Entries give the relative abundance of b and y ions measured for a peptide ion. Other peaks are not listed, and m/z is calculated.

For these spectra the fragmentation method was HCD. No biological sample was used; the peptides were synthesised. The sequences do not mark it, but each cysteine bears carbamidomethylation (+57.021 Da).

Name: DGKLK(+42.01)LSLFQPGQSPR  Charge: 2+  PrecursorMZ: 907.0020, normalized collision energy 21
• Masse 272.172 Int. 10 [y2]
• Masse 301.151 Int. 9 [b3]
• Masse 359.204 Int. 14 [y3]
• Masse 414.235 Int. 16 [b4]
• Masse 584.340 Int. 27 [b5]
• Masse 641.337 Int. 100 [y6]
• Masse 697.424 Int. 40 [b6]
• Masse 756.930 Int. 3 [y13++]
• Masse 769.395 Int. 32 [y7]
• Masse 784.456 Int. 13 [b7]
• Masse 820.978 Int. 6 [y14++]
• Masse 849.489 Int. 49 [y15++]
• Masse 897.540 Int. 28 [b8]
• Masse 916.464 Int. 39 [y8]
• Masse 1029.548 Int. 18 [y9]
• Masse 1044.609 Int. 22 [b9]
• Masse 1116.580 Int. 58 [y10]
• Masse 1172.667 Int. 67 [b10]
• Masse 1229.664 Int. 32 [y11]
• Masse 1399.769 Int. 17 [y12]
• Masse 1454.800 Int. 10 [b13]
• Masse 1512.853 Int. 8 [y13]
• Masse 1541.832 Int. 4 [b14]

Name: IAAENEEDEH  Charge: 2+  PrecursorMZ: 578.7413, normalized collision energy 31
• Masse 156.077 Int. 41 [y1]
• Masse 185.128 Int. 77 [b2]
• Masse 256.166 Int. 21 [b3]
• Masse 285.119 Int. 15 [y2]
• Masse 400.146 Int. 18 [y3]
• Masse 529.189 Int. 15 [y4]
• Masse 658.231 Int. 17 [y5]
• Masse 772.274 Int. 50 [y6]
• Masse 901.317 Int. 31 [y7]
• Masse 972.354 Int. 100 [y8]
• Masse 1043.391 Int. 54 [y9]

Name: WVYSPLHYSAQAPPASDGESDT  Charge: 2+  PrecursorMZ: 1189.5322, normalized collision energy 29
• Masse 322.124 Int. 2 [y3]
• Masse 508.189 Int. 1 [y5]
• Masse 536.250 Int. 1 [b4]
• Masse 623.216 Int. 2 [y6]
• Masse 702.341 Int. 1 [b12++]
• Masse 710.247 Int. 6 [y7]
• Masse 878.337 Int. 11 [y9]
• Masse 883.446 Int. 5 [b7]
• Masse 975.390 Int. 100 [y10]
• Masse 1028.974 Int. 2 [b19++]
• Masse 1046.427 Int. 12 [y11]
• Masse 1133.542 Int. 4 [b9]
• Masse 1204.579 Int. 4 [b10]
• Masse 1332.637 Int. 17 [b11]
• Masse 1403.674 Int. 47 [b12]
• Masse 1500.727 Int. 2 [b13]
• Masse 1668.817 Int. 3 [b15]

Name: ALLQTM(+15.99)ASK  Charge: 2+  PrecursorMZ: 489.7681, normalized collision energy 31
• Masse 147.113 Int. 8 [y1]
• Masse 185.128 Int. 82 [b2]
• Masse 234.145 Int. 9 [y2]
• Masse 298.213 Int. 10 [b3]
• Masse 305.182 Int. 12 [y3]
• Masse 341.165 Int. 3 [y6++]
• Masse 397.707 Int. 18 [y7++]
• Masse 452.217 Int. 12 [y4]
• Masse 454.250 Int. 3 [y8++]
• Masse 553.265 Int. 77 [y5]
• Masse 681.324 Int. 74 [y6]
• Masse 794.408 Int. 100 [y7]
• Masse 907.492 Int. 3 [y8]

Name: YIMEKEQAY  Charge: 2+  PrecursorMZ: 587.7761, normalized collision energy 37
• Masse 182.081 Int. 100 [y1]
• Masse 253.118 Int. 33 [y2]
• Masse 277.155 Int. 75 [b2]
• Masse 381.177 Int. 12 [y3]
• Masse 408.195 Int. 7 [b3]
• Masse 497.239 Int. 10 [b8++]
• Masse 510.219 Int. 4 [y4]
• Masse 537.238 Int. 6 [b4]
• Masse 638.314 Int. 43 [y5]
• Masse 767.357 Int. 18 [y6]
• Masse 794.375 Int. 8 [b6]
• Masse 898.398 Int. 32 [y7]
• Masse 922.434 Int. 2 [b7]
• Masse 993.471 Int. 1 [b8]
• Masse 1011.482 Int. 3 [y8]

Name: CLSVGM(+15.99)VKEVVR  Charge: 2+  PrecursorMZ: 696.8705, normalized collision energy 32
• Masse 175.119 Int. 52 [y1]
• Masse 274.122 Int. 91 [b2]
• Masse 274.187 Int. 14 [y2]
• Masse 361.154 Int. 92 [b3]
• Masse 373.256 Int. 24 [y3]
• Masse 467.263 Int. 46 [y8++]
• Masse 502.298 Int. 19 [y4]
• Masse 516.797 Int. 21 [y9++]
• Masse 560.313 Int. 93 [y10++]
• Masse 616.855 Int. 12 [y11++]
• Masse 630.393 Int. 41 [y5]
• Masse 729.462 Int. 29 [y6]
• Masse 876.497 Int. 14 [y7]
• Masse 891.443 Int. 12 [b8]
• Masse 933.519 Int. 99 [y8]
• Masse 1032.587 Int. 20 [y9]
• Masse 1119.619 Int. 100 [y10]
• Masse 1218.622 Int. 9 [b11]

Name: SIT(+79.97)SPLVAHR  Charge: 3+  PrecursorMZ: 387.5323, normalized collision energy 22
• Masse 156.593 Int. 4 [y2++]
• Masse 175.119 Int. 16 [y1]
• Masse 192.111 Int. 10 [y3++]
• Masse 201.123 Int. 88 [b2]
• Masse 241.645 Int. 13 [y4++]
• Masse 312.178 Int. 23 [y2]
• Masse 346.714 Int. 73 [y6++]
• Masse 383.215 Int. 100 [y3]
• Masse 390.230 Int. 34 [y7++]
• Masse 480.737 Int. 13 [y8++]
• Masse 482.283 Int. 62 [y4]
• Masse 537.279 Int. 6 [y9++]
• Masse 566.222 Int. 7 [b5]
• Masse 595.367 Int. 16 [y5]
• Masse 679.306 Int. 18 [b6]
• Masse 692.420 Int. 25 [y6]
• Masse 779.452 Int. 10 [y7]

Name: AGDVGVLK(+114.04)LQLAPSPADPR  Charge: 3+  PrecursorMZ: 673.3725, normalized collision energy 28
• Masse 129.066 Int. 2 [b2]
• Masse 175.119 Int. 2 [y1]
• Masse 244.093 Int. 19 [b3]
• Masse 272.172 Int. 92 [y2]
• Masse 278.148 Int. 3 [y5++]
• Masse 343.161 Int. 8 [b4]
• Masse 370.190 Int. 9 [y7++]
• Masse 400.183 Int. 8 [b5]
• Masse 405.709 Int. 2 [y8++]
• Masse 484.282 Int. 5 [b9++]
• Masse 499.251 Int. 14 [b6]
• Masse 548.311 Int. 3 [b10++]
• Masse 555.289 Int. 9 [y5]
• Masse 604.854 Int. 2 [b11++]
• Masse 612.335 Int. 8 [b7]
• Masse 640.372 Int. 1 [b12++]
• Masse 642.321 Int. 5 [y6]
• Masse 703.891 Int. 2 [y12++]
• Masse 739.373 Int. 100 [y7]
• Masse 760.433 Int. 3 [y13++]
• Masse 809.967 Int. 1 [y14++]
• Masse 810.410 Int. 17 [y8]
• Masse 838.478 Int. 3 [y15++]
• Masse 854.473 Int. 6 [b8]
• Masse 923.495 Int. 9 [y9]
• Masse 967.557 Int. 6 [b9]
• Masse 1051.553 Int. 3 [y10]
• Masse 1095.616 Int. 5 [b10]
• Masse 1164.637 Int. 2 [y11]
• Masse 1208.700 Int. 3 [b11]
• Masse 1279.737 Int. 7 [b12]